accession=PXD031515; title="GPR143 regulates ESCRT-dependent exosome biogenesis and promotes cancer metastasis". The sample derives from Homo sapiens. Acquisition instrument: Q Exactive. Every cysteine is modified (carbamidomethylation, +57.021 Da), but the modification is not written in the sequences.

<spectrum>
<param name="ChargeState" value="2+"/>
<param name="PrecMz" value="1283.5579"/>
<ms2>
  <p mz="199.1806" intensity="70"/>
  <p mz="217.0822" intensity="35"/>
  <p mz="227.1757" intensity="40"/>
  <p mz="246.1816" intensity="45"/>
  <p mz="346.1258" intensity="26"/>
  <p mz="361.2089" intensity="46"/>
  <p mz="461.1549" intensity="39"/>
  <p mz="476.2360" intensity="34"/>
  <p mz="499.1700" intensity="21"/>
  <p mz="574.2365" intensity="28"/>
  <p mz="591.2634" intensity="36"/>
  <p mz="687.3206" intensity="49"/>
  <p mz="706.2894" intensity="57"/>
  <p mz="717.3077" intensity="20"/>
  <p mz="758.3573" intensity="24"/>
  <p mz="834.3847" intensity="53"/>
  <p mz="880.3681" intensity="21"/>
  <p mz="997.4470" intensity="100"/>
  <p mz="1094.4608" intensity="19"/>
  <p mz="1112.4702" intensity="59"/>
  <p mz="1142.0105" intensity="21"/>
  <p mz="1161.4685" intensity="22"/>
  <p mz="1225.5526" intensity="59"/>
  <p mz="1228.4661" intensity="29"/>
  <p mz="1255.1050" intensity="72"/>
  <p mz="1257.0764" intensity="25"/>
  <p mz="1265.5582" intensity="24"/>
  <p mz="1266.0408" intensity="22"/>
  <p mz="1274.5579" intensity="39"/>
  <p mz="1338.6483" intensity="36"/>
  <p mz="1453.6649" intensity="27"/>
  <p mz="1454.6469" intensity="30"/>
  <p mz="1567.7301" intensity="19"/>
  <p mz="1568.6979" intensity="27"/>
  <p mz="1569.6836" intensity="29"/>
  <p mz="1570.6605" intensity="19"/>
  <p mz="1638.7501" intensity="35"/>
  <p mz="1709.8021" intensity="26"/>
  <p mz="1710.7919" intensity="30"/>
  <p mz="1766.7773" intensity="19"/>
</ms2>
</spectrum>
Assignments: none made
Rank 1: unknown
Measured neutral mass: 2565.101 Da